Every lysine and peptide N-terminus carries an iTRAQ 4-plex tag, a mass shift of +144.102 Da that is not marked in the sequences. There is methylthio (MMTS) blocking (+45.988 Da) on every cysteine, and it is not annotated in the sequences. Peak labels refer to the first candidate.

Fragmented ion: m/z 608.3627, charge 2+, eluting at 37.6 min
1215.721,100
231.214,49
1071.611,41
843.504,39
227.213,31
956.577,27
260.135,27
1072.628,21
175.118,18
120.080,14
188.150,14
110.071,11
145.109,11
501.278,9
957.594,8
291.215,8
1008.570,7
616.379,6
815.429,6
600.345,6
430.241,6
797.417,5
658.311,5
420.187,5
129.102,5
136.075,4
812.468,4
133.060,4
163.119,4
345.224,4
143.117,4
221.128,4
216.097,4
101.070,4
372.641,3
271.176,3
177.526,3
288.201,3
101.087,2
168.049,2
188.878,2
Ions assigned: 145.109 (whole tag); 175.118 (y1); 260.135 (b1); 271.176 (y2-NH3); 288.201 (y2); 345.224 (a2); 430.241 (b3); 501.278 (b4); 600.345 (b5); 616.379 (y5); 797.417 (b7-H2O); 815.429 (b7); 843.504 (y8); 956.577 (y9); 1215.721 (p)
Peptide candidates:
* DIGAVNTIIR (prob. 99%)
Formula: C50[13C]3H94N15[15N]O16
Calculated monoisotopic mass: 1214.7105 Da
Error: +0.3 ppm
Intensity explained: 51%
Cleavages seen: 8 of 9
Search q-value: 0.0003

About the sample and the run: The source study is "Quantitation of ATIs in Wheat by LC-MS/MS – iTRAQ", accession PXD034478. The study's record names Triticum aestivum and Triticum turgidum subsp. durum. The sample: material: wholemeal flour (grain); extract: total extractable protein (50% 1-propanol, Tris-HCl, DTT), tryptic peptides; itraq mix: control cultivar (114, 116) and ATI-silenced line (115, 117). enzyme=trypsin. Instrument for these spectra: Q Exactive HF.